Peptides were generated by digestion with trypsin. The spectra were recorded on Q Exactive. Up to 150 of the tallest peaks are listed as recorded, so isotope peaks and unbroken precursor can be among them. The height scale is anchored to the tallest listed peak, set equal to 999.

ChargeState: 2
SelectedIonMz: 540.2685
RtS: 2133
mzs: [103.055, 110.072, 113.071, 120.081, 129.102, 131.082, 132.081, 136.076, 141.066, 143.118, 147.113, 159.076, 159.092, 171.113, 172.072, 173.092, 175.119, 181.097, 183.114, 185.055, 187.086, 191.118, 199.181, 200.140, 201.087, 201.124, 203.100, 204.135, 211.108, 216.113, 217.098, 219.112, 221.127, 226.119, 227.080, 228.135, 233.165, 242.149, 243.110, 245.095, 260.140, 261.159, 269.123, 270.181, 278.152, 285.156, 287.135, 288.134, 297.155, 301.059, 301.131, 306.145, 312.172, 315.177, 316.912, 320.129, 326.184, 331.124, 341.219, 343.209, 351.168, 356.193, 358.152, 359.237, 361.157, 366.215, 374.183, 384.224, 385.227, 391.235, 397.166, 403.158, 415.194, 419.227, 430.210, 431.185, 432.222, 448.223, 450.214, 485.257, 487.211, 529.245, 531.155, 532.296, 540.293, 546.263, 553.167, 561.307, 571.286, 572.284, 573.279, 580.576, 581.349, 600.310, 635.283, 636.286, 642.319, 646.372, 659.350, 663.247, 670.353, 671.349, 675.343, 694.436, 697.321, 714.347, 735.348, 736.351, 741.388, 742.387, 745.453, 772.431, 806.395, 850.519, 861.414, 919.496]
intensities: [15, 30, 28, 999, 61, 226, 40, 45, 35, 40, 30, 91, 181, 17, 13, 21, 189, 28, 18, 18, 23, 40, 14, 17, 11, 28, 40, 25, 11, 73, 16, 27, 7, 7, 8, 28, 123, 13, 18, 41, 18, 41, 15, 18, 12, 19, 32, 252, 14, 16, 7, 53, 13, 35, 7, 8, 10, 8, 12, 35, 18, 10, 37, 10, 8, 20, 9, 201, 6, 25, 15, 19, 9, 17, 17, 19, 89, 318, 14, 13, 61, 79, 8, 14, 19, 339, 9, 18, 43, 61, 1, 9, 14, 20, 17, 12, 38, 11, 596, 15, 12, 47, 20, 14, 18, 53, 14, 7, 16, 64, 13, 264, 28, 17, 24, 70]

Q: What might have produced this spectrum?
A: {"FAFNAGEPAR": "95%"}

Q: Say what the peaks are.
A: 120.081 (Imm-F) | 175.119 (y1+) | 191.118 (a2+) | 219.112 (b2+) | 243.110 (int(NAG)) | 326.184 (y3-NH3+) | 343.209 (y3+) | 600.310 (y6+) | 697.321 (y7-NH3+) | 714.347 (y7+) | 861.414 (y8+)
Looks chimeric with: GTFIINGAER, charge 2, m/z 539.29; its peaks: 159.076 (b2+) | 306.145 (b3+) | 419.227 (b4+) | 432.222 (y4+) | 546.263 (y5+) | 659.350 (y6+) | 772.431 (y7+) | 919.496 (y8+)